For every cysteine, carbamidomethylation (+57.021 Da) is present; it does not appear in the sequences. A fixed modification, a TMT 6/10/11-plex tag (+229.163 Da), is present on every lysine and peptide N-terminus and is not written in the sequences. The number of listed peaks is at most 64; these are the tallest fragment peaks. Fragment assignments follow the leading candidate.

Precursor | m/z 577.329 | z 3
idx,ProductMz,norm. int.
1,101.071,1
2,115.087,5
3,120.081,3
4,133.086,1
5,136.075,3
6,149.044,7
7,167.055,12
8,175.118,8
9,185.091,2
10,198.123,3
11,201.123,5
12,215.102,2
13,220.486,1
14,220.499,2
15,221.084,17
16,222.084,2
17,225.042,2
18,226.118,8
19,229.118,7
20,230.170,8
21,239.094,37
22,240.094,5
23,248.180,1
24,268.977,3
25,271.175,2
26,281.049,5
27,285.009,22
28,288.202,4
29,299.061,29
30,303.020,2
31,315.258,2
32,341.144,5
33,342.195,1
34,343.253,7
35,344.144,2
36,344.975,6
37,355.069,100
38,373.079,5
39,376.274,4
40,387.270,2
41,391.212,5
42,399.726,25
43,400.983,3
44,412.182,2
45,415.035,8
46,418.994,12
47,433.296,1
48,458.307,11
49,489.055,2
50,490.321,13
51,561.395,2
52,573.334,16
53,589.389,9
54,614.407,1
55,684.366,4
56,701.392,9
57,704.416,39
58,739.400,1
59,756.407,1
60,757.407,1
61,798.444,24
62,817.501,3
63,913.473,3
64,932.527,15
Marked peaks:
175.118	y1
288.202	y2
387.270	y3
458.307	y4
573.334	y5
701.392	y6
798.444	y7
399.726	y7²⁺
913.473	y8
343.253	b1
490.321	b2
589.389	b3
704.416	b4
817.501	b5
932.527	b6
271.175	y2-NH3
684.366	y6-NH3
342.195	y6-H2O²⁺
391.212	y7-NH3²⁺
315.258	a1
561.395	a3
341.144	int(DPQ)
344.144	int(DID)
412.182	int(PQDA)
101.071	imm. Q
120.081	imm. F
230.170	cleaved tag
Putative peptide: LFVDIDPQDAVIR [very high, 99%]
Modified residues: only the fixed ones
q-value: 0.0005
From protein: PEGA domain-containing protein (E8L03_02425, A0ABX6NB87)
Protein's organism: Oceanidesulfovibrio marinus
Neutral mass: 1728.965 Da
Order not shown by the fragments: none

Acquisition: The sample was obtained from Oceanidesulfovibrio marinus. The sample: run type: fraction series; strain: CS1; material: cells. Enzyme used for proteolysis: trypsin. Fragment spectra were generated by HCD and measured on Q Exactive Plus.